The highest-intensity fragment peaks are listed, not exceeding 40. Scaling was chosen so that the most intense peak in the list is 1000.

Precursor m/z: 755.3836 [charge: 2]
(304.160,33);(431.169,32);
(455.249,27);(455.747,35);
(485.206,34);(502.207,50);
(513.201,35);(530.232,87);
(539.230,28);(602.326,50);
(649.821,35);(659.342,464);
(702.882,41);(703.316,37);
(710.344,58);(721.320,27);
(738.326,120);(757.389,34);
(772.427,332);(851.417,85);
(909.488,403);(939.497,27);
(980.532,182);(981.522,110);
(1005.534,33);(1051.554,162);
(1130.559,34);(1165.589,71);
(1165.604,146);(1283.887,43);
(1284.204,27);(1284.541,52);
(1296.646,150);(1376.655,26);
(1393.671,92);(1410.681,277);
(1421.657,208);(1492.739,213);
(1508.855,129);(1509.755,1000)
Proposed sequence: VNMNAAHLGGLQER
Certainty: 99%
Modified residues: none | Mass error: +0.6 ppm | Explained intensity: 73% | Source protein: Dipeptidyl peptidase 1 (Ctsc, P97821) | Protein positions: 149-162 | Protein's organism: Mus musculus
Fragment matches:
1509.755: prec
659.342: y6
909.488: y8
772.427: y7
1410.681: y13
980.532: y9
1051.554: y10
1296.646: y12
1165.604: y11
738.326: b7
1393.671: y13-NH3
530.232: b5
851.417: b8
602.326: y5
304.160: y2
431.169: int NMNA
721.320: b7-NH3
455.249: y8^2

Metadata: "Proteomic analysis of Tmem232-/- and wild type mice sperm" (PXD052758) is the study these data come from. Material from Mus musculus was analysed. The enzyme used for digestion was trypsin. Mass spectrometer used: timsTOF Pro. The software merged each recognised isotope cluster into one peak at charge 1.